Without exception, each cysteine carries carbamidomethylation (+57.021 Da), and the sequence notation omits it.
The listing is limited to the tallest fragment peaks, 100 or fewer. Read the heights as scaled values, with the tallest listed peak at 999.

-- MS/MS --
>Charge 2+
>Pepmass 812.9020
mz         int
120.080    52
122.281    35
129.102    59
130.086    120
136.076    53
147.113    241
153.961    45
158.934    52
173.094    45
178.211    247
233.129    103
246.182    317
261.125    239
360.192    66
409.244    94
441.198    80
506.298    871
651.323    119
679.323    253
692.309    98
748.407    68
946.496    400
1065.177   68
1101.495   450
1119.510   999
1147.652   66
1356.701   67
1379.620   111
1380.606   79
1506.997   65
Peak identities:
* 147.113 = y1 +K
* 246.182 = y2 +V
* 409.244 = y3 +Y
* 506.298 = y4 +P
* 946.496 = y8
* 679.323 = b6
* 1119.510 = b10
* 1379.620 = b12 +PY
* 129.102 = y1-H2O
* 130.086 = y1-NH3
* 1101.495 = b10-H2O
* 173.094 = a2
* 651.323 = a6
* 233.129 = int(PY-CO)
* 261.125 = int(PY)
* 360.192 = int(PYV)
* 441.198 = int(PDLD)
* 136.076 = imm. Y
Potential peptides:
1. EALNNHPDLDPYVK (confidence 90%)
Calculated monoisotopic mass: 1623.7893 Da; Mass error: +0.1 ppm; Bonds covered: 5 of 13; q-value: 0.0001

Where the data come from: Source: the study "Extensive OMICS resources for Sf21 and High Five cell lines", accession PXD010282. The study covers Spodoptera frugiperda and Trichoplusia ni. The sample: strain: High Five; material: cells; extract: tryptic peptides, high pH reversed-phase prefractionated; method: MaxQuant Andromeda peak list, HCD FTMS. Digestion: trypsin. Note that fragments of known charge are reported as if singly charged.